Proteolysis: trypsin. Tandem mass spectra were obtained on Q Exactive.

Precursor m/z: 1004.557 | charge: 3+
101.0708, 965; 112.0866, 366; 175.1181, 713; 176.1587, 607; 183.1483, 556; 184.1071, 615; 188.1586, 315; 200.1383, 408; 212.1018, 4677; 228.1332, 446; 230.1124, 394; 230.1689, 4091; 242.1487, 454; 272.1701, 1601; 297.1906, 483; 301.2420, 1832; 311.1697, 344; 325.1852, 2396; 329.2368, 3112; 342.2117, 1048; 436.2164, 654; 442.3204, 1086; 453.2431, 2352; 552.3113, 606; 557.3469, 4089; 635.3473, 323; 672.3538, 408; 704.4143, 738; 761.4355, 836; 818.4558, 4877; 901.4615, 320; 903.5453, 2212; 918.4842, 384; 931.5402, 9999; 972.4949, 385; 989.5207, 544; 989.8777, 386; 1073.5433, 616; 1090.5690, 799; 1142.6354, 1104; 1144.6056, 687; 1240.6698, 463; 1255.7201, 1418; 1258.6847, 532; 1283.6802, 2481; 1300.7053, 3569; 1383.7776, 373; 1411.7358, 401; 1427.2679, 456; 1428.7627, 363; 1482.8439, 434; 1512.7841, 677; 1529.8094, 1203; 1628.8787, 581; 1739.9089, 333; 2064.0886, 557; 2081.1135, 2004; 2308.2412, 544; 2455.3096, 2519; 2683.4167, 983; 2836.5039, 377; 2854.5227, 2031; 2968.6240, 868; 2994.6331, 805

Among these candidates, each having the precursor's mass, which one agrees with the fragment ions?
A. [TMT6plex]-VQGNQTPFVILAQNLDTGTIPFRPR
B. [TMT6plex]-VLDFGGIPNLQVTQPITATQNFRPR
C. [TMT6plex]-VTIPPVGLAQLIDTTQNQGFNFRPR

B - [TMT6plex]-VLDFGGIPNLQVTQPITATQNFRPR. Matched b and y ions: 4 for A, 24 for B and 4 for C.

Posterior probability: 99%
Peak annotations: 101.07 imm(Q); 112.09 imm(R-NH3); 175.12 y(1)+; 184.11 internal PN-CO; 200.14 internal NL-CO; 212.10 internal PN; 228.13 internal NL; 230.11 internal TQ; 230.17 intact tag; 242.15 internal LQ; 272.17 y(2)+; 301.24 a(1)+; 325.19 internal IPN; 329.24 b(1)+; 442.32 b(2)+; 453.24 internal PNLQ; 552.31 internal PNLQV; 557.35 b(3)+; 672.35 y(5)-NH3+; 704.41 b(4)+; 761.44 b(5)+; 818.46 b(6)+; 901.46 y(7)-NH3+; 903.55 a(7)+; 918.48 y(7)+; 931.54 b(7)+; 972.49 y(8)-NH3+; 989.52 y(8)+; 1073.54 y(9)-NH3+; 1090.57 y(9)+; 1142.64 b(9)+; 1255.72 b(10)+; 1283.68 y(11)-NH3+; 1300.71 y(11)+; 1383.78 b(11)+; 1411.74 y(12)-NH3+; 1428.76 y(12)+; 1482.84 b(12)+; 1512.78 y(13)-NH3+; 1529.81 y(13)+; 1628.88 y(14)+; 1739.91 y(15)-NH3+; 2064.09 y(18)-NH3+; 2081.11 y(18)+; 2308.24 y(21)+; 2455.31 y(22)+; 2683.42 y(24)+